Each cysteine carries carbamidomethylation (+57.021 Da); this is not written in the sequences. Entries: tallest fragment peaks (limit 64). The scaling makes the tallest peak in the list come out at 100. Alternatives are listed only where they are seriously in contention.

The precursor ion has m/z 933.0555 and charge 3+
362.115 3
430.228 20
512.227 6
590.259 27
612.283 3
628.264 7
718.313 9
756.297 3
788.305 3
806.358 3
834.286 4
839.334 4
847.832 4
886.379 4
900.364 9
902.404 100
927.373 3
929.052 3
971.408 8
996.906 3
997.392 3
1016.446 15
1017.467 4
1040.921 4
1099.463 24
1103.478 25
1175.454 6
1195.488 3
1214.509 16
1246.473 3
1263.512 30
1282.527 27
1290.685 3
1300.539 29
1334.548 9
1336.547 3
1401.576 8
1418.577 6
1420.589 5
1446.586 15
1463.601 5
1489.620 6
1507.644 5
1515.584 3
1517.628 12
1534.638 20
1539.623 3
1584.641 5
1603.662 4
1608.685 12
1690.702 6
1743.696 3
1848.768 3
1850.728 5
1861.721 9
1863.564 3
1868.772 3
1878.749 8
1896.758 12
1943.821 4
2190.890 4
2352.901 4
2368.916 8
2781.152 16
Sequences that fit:
1) SWVEETCESIDTPECPAEFESPPT - 45%
2) FERQHMDSSTSAASSSNYCNQMMK - 10%
More than one peptide fits the precursor and some of the fragments.
Observed mass: 2796.145 Da
Fragment ions, taking the likeliest candidate: y5-H2O = 512.227, y7 = 806.358, parent-NH3+++ = 927.373, y11 = 1263.512, b11 = 1336.547, b13 = 1534.638

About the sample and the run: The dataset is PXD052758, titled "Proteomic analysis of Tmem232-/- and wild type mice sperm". Sample source (organism): Mus musculus. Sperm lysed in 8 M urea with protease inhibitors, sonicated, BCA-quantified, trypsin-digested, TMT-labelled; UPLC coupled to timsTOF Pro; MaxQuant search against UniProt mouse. Digestion was done with trypsin. The measurements were made on timsTOF Pro. Processing: isotope clusters collapsed and converted to charge 1; other peaks left as measured.